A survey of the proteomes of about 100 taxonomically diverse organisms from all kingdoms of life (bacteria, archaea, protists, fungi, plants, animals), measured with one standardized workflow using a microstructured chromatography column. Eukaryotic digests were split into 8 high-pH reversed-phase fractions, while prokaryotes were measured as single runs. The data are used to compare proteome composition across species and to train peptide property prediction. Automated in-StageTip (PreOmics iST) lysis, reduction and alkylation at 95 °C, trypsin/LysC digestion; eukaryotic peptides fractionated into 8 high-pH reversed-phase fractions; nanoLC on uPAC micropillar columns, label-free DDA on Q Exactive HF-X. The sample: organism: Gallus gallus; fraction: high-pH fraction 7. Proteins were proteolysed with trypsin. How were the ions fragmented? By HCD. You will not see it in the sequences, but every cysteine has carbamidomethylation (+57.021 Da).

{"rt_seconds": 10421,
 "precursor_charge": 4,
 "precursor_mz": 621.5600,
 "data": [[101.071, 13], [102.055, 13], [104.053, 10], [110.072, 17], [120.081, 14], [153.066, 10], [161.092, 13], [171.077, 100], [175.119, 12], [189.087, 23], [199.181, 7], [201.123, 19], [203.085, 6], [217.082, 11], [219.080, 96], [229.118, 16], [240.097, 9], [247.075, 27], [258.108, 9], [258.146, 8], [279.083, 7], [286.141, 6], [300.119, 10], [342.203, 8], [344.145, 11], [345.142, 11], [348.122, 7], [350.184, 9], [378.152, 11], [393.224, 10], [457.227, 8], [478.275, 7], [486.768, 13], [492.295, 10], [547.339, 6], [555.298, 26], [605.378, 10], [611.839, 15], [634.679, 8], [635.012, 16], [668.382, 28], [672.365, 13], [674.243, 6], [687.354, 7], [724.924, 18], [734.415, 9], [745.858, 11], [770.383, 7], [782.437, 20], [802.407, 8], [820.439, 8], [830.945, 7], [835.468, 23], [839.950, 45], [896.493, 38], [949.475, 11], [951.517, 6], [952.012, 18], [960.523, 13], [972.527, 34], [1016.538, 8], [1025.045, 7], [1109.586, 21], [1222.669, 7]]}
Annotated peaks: 175.119 = y(1) +R, 393.224 = y(3) +FA, 492.295 = y(4) +V, 605.378 = y(5) +I, 734.415 = y(6) +E, 835.468 = y(7) +T, 972.527 = y(8) +H, 486.768 = y(8) 2+, 1109.586 = y(9) +H, 555.298 = y(9) 2+, 1222.669 = y(10) +L, 611.839 = y(10) 2+, 668.382 = y(11) 2+ +L, 724.924 = y(12) 2+ +I, 782.437 = y(13) 2+ +D, 839.950 = y(14) 2+ +D, 896.493 = y(15) 2+ +L, 960.523 = y(16) 2+ +Q, 1025.045 = y(17) 2+ +E, 247.075 = b(2) +DM, 348.122 = b(3) +T, 770.383 = b(20) 3+, 830.945 = y(14)-H2O 2+, 951.517 = y(16)-H2O 2+, 952.012 = y(16)-NH3 2+, 1016.538 = y(17)-NH3 2+, 674.243 = b(6)-H2O, 219.080 = a(2), 161.092 = int(TS-CO), 171.077 = int(TS-H2O), 189.087 = int(TS), 201.123 = int(LD-CO), 217.082 = int(SE), 229.118 = int(LD), 240.097 = int(EQ-H2O), 258.108 = int(EQ), 342.203 = int(DIL), 344.145 = int(LDD), 345.142 = int(SEQ), 457.227 = int(LDDI), 101.071 = Q immonium, 102.055 = E immonium, 104.053 = M immonium, 110.072 = H immonium, 120.081 = F immonium
Sequences that fit:
* DMTSEQLDDILLHHTEIVFAR, 0.99
PTMs: none
Mass error: -2.1 ppm
Matched intensity: 83%
Bonds covered: 18 of 20
Neutral mass: 2482.211 Da
Order not shown by the fragments: D1-M2, F19-A20